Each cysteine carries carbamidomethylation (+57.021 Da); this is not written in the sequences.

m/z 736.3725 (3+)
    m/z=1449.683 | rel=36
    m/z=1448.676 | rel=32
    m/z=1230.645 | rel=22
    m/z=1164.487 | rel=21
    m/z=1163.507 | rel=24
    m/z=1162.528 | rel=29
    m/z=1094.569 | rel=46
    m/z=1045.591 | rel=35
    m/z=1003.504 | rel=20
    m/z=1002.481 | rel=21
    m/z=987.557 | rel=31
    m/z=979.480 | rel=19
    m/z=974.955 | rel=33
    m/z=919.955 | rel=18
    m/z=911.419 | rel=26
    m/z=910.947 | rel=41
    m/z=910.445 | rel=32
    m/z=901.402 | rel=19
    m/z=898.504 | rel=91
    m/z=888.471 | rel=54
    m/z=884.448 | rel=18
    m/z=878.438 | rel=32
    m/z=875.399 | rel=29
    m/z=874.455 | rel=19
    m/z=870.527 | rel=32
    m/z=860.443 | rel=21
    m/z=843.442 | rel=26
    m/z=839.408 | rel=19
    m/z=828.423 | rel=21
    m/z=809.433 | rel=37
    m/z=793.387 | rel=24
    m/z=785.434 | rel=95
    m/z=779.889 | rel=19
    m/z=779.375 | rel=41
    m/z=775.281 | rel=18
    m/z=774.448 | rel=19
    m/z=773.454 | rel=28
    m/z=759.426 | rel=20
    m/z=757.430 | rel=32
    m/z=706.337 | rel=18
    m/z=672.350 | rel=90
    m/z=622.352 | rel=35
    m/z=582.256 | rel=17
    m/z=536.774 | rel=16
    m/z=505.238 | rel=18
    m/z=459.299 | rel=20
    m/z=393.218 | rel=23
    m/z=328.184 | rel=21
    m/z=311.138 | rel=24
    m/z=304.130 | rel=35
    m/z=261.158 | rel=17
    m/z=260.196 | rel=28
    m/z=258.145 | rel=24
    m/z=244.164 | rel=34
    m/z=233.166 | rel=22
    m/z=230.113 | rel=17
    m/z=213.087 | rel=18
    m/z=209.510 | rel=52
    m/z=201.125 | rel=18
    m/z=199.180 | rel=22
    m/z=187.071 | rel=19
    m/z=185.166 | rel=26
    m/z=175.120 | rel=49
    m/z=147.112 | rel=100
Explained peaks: y1 147.112; b7 785.434; b8 898.504; b6 672.350; b15^2 isotope 910.947; b12 isotope 1449.683; b9 1045.591; y5 622.352; b12 1448.676; a8 870.527; b15^2 910.445; y9 1162.528; y2 260.196; b13^2 793.387; b7^2 393.218; y8 1002.481; y4 459.299; y6 759.426; y7 874.455; y15-H2O^2 919.955
Putative peptide: RPPSSFLLFCQDHYAQLK [0.99]
PTMs: only the fixed ones
Formula: C101H151N27O27S
Mass error: -1.7 ppm
Taxon: Homo sapiens

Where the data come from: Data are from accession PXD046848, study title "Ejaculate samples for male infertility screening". The sample was prepared from Homo sapiens. Sample details: material: spermatozoa; clinical group: healthy normozoospermic fertile. Protein digestion was performed with trypsin. Run on Q Exactive HF.